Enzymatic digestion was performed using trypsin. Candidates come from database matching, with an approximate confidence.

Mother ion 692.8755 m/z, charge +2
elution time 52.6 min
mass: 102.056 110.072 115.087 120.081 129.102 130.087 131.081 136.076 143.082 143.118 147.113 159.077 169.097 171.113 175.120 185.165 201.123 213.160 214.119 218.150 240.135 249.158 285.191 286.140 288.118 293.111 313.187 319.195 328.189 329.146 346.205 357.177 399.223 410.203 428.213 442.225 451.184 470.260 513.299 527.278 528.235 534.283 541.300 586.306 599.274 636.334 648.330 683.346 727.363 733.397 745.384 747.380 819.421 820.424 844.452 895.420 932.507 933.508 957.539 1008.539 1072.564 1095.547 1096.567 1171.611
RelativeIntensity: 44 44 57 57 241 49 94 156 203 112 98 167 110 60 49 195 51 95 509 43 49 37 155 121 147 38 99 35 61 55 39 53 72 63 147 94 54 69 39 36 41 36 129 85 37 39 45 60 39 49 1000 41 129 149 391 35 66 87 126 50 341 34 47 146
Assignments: 147.113 (y1); 218.150 (y2); 346.205 (y4); 534.283 (y6); 648.330 (y7); 745.384 (y8); 844.452 (y9); 957.539 (y10); 1072.564 (y11); 143.082 (b2); 214.119 (b3); 313.187 (b4); 428.213 (b5); 541.300 (b6); 1096.567 (b12); 129.102 (y1-H2O); 130.087 (y1-NH3); 201.123 (y2-NH3); 410.203 (b5-H2O); 115.087 (a2); 285.191 (a4); 513.299 (a6); 131.081 (internal-TG-CO); 143.118 (internal-AV-CO); 159.077 (internal-TG); 171.113 (internal-AV); 185.165 (internal-IV-CO); 213.160 (internal-IV); 286.140 (internal-AVN[Deamidated]); 328.189 (internal-VN[Deamidated]I); 357.177 (internal-AAVN[Deamidated]); 399.223 (internal-AVN[Deamidated]I)
Interpretation: AAAVN[Deamidated]IVPNSTGAAK
ID confidence: 99%
Mods: deamidation on N5 | Calculated monoisotopic mass: 1383.7358 Da | Error: +0.5 ppm | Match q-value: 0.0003